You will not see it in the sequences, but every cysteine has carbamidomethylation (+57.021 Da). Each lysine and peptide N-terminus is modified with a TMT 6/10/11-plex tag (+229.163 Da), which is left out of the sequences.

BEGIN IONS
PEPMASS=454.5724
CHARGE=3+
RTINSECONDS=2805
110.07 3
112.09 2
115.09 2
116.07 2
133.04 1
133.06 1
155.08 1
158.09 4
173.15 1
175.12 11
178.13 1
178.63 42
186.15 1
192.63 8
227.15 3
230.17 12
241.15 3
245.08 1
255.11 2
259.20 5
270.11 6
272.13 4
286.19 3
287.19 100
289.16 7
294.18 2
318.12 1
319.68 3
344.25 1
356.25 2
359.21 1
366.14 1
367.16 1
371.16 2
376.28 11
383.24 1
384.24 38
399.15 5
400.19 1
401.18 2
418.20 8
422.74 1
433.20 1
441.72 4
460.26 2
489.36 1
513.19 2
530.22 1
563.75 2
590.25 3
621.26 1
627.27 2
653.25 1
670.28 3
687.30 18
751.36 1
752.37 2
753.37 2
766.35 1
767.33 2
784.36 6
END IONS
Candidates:
* GPPPPPGDENR [99%]
Mods: only the fixed ones
Chemical formula: C56[13C]4H93N16[15N]O19
Error: +1.1 ppm
Protein match: Splicing factor 3B subunit 2 (SF3B2, Q13435)
Residues: 248-258
Taxon: Homo sapiens
Order not fixed by the main ion series: G7-D8
Ion assignments: 175.12 [y1 +R], 289.16 [y2 +N], 418.20 [y3 +E], 590.25 [y5 +GD], 687.30 [y6 +P], 784.36 [y7 +P], 287.19 [b1 +G], 384.24 [b2 +P], 158.09 [y1-NH3], 272.13 [y2-NH3], 400.19 [y3-H2O], 401.18 [y3-NH3], 670.28 [y6-NH3], 766.35 [y7-H2O], 767.33 [y7-NH3], 259.20 [a1], 356.25 [a2], 155.08 [internal-PG], 245.08 [internal-DE], 270.11 [internal-PGD], 367.16 [internal-PPGD], 399.15 [internal-PGDE], 513.19 [internal-PGDEN], 112.09 [immonium R-NH3], 230.17 [tag ion]

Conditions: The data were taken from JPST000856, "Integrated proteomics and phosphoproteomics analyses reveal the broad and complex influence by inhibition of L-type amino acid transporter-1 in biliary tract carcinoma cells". The biological source of the sample is Homo sapiens. Conditions of this sample: strain: KKU-055; material: biliary tract cancer cells; extract: whole proteome. Protease used: trypsin. Run on Q Exactive.